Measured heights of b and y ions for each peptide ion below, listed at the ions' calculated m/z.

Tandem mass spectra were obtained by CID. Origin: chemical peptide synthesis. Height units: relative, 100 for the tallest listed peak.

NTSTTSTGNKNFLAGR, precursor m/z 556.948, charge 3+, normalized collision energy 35
727.373 100% <y14²⁺>
539.294 34% <y10²⁺>
683.833 30% <b13²⁺>
683.857 30% <y13²⁺>
633.333 12% <y12²⁺>
416.262 11% <y4>
216.098 9% <b2>
627.291 7% <b12²⁺>
303.130 7% <b3>
303.178 7% <y3>
582.810 6% <y11²⁺>
777.897 4% <y15²⁺>
563.330 3% <y5>
719.352 3% <b14²⁺>
488.770 3% <y9²⁺>
677.373 3% <y6>
505.225 1% <b5>
496.736 1% <b10²⁺>
232.140 1% <y2>
592.257 1% <b6>
693.305 1% <b7>
282.169 1% <y5²⁺>
460.259 1% <y8²⁺>
175.119 1% <y1>
339.190 1% <y6²⁺>
403.238 1% <y7²⁺>
747.863 1% <b15²⁺>
404.178 1% <b4>
992.464 1% <b10>
750.326 1% <b8>
805.468 1% <y7>
976.532 1% <y9>
864.369 1% <b9>
919.511 1% <y8>
1106.507 1% <b11>
553.757 1% <b11²⁺>
1265.660 1% <y12>
1253.576 1% <b12>

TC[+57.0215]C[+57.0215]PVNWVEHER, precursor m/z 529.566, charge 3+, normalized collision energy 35
663.306 100% <y10²⁺>
583.291 34% <y9²⁺>
262.086 10% <b2>
618.237 6% <b5>
570.263 5% <y4>
743.322 4% <y11²⁺>
422.116 4% <b3>
485.230 2% <y7²⁺>
669.331 2% <y5>
441.220 2% <y3>
732.280 2% <b6>
428.209 2% <y6²⁺>
918.360 1% <b7>
969.454 1% <y7>
335.169 1% <y5²⁺>
706.790 1% <b11²⁺>
304.162 1% <y2>
855.411 1% <y6>
175.119 1% <y1>
642.268 1% <b10²⁺>
519.169 1% <b4>
285.635 1% <y4²⁺>
221.114 1% <y3²⁺>
1068.522 1% <y8>
1146.471 1% <b9>
1017.428 1% <b8>

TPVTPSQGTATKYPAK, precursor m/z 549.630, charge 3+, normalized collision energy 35
675.357 100% <y13²⁺>
724.891 94% <y14²⁺>
624.833 74% <y12²⁺>
666.843 14% <b13²⁺>
773.417 12% <y15²⁺>
399.224 12% <b4>
298.176 12% <b3>
478.266 10% <y4>
707.409 8% <y6>
199.108 7% <b2>
778.446 6% <y7>
315.203 5% <y3>
576.306 4% <y11²⁺>
750.888 4% <b15²⁺>
936.515 3% <y9>
468.761 3% <y9²⁺>
606.361 3% <y5>
532.790 3% <y10²⁺>
389.727 2% <y7²⁺>
440.250 2% <y8²⁺>
354.208 2% <y6²⁺>
768.389 1% <b8>
879.493 1% <y8>
1041.521 1% <b11>
940.473 1% <b10>
583.309 1% <b6>
711.367 1% <b7>
869.436 1% <b9>
496.277 1% <b5>
1248.658 1% <y12>
218.150 1% <y2>
303.684 1% <y5²⁺>
1064.573 1% <y10>
1332.679 1% <b13>
1169.616 1% <b12>
1151.605 1% <y11>
158.105 1% <y3²⁺>
1349.706 1% <y13>

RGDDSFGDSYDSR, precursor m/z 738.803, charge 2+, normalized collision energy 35
1215.455 100% <b11>
850.333 59% <b8>
627.273 51% <y5>
262.151 49% <y2>
1033.422 44% <y9>
444.184 39% <b4>
1148.449 14% <y10>
329.157 11% <b3>
1100.428 3% <b10>
1320.497 3% <y12>
678.284 3% <b6>
937.365 3% <b9>
1302.487 2% <b12>
946.390 2% <y8>
799.322 2% <y7>
531.216 1% <b5>
1263.476 1% <y11>
540.241 1% <y4>
377.178 1% <y3>
660.752 1% <y12²⁺>
651.747 1% <b12²⁺>
608.231 1% <b11²⁺>
214.130 1% <b2>
632.242 1% <y11²⁺>
469.186 1% <b9²⁺>
400.164 1% <y7²⁺>
550.718 1% <b10²⁺>
368.156 1% <b7²⁺>
517.215 1% <y9²⁺>
425.670 1% <b8²⁺>
473.699 1% <y8²⁺>
742.300 1% <y6>
339.646 1% <b6²⁺>
371.654 1% <y6²⁺>
735.306 1% <b7>

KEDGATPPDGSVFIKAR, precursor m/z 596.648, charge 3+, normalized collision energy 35
830.420 100% <y16²⁺>
577.770 58% <b12²⁺>
545.306 50% <y10²⁺>
634.404 43% <y5>
708.386 26% <y14²⁺>
487.335 24% <y4>
765.899 24% <y15²⁺>
733.472 21% <y6>
644.356 21% <y12²⁺>
439.266 21% <y8²⁺>
877.525 20% <y8>
496.780 20% <y9²⁺>
992.552 15% <y9>
699.331 15% <b7>
602.278 15% <b6>
374.251 14% <y3>
528.236 14% <b11²⁺>
317.705 14% <y5²⁺>
1089.605 13% <y10>
820.504 12% <y7>
911.411 12% <b9>
501.230 11% <b5>
373.172 11% <b3>
807.412 11% <b16²⁺>
679.875 11% <y13²⁺>
367.240 10% <y6²⁺>
430.193 8% <b4>
651.304 8% <b13²⁺>
771.894 8% <b15²⁺>
410.756 7% <y7²⁺>
456.209 7% <b9²⁺>
1055.464 6% <b11>
246.156 5% <y2>
258.145 5% <b2>
175.119 5% <y1>
796.384 5% <b8>
968.432 4% <b10>
1154.532 4% <b12>
1186.658 3% <y11>
244.171 3% <y4²⁺>
350.169 2% <b7²⁺>
187.090 2% <b3²⁺>
1301.601 1% <b13>
1414.685 1% <b14>
1415.764 1% <y14>
251.119 1% <b5²⁺>
1287.706 1% <y12>
1358.743 1% <y13>

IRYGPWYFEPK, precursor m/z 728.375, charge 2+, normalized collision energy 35
1212.584 100% <b9>
244.166 23% <y2>
1083.541 14% <b8>
936.473 12% <b7>
1186.557 9% <y9>
773.409 7% <b6>
520.277 5% <y4>
683.340 5% <y5>
1023.493 3% <y8>
270.192 2% <b2>
606.795 2% <b9²⁺>
966.472 2% <y7>
542.274 2% <b8²⁺>
468.740 1% <b7²⁺>
373.208 1% <y3>
593.782 1% <y9²⁺>
655.322 1% <b10²⁺>
490.277 1% <b4>
433.256 1% <b3>
671.833 1% <y10²⁺>
587.330 1% <b5>
869.419 1% <y6>
1309.636 1% <b10>
483.740 1% <y7²⁺>
512.250 1% <y8²⁺>
342.174 1% <y5²⁺>
435.213 1% <y6²⁺>
387.208 1% <b6²⁺>
1342.658 1% <y10>
294.169 1% <b5²⁺>